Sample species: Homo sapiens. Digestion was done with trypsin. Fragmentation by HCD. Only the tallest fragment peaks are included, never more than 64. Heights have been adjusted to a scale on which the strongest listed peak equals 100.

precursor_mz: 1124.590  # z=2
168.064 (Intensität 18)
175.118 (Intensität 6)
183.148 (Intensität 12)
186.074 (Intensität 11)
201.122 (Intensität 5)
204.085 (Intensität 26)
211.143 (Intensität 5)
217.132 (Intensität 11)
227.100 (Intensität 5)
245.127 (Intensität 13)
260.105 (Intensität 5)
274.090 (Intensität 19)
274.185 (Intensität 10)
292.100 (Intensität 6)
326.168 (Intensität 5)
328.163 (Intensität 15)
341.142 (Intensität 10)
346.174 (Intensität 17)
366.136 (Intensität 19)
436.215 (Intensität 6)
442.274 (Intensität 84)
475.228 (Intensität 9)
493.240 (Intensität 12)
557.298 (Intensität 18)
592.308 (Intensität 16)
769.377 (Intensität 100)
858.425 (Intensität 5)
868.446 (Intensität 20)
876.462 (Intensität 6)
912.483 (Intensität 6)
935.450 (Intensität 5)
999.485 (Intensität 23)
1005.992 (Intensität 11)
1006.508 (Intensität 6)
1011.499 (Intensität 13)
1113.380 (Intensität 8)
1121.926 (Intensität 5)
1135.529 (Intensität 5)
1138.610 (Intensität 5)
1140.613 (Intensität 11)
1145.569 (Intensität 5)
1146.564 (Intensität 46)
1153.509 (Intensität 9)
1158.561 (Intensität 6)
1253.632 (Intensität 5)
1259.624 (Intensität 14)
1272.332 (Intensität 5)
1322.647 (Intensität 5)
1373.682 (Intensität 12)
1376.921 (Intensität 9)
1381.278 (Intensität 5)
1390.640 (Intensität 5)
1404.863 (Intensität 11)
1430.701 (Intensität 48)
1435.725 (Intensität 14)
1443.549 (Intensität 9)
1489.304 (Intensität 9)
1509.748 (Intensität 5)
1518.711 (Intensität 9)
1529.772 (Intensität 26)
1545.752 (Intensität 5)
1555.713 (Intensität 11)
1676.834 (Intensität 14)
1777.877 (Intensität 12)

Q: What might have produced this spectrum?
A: LLPFTFVGNLFMVPDDPLGR
Confidence: 99%

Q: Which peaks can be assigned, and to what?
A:
m/z 175.118: y1
m/z 183.148: internal-LP-CO
m/z 211.143: internal-LP
m/z 217.132: internal-PF-CO
m/z 245.127: internal-PF
m/z 326.168: internal-DPL
m/z 328.163: internal-PFT-H2O
m/z 346.174: internal-PFT
m/z 442.274: y4
m/z 493.240: internal-PFTF
m/z 557.298: y5
m/z 592.308: internal-PFTFV
m/z 769.377: y7
m/z 868.446: y8
m/z 999.485: y9
m/z 1011.499: y18^2
m/z 1146.564: y10
m/z 1259.624: y11
m/z 1373.682: y12
m/z 1430.701: y13
m/z 1529.772: y14
m/z 1676.834: y15
m/z 1777.877: y16

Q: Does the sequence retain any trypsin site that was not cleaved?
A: Count: 0.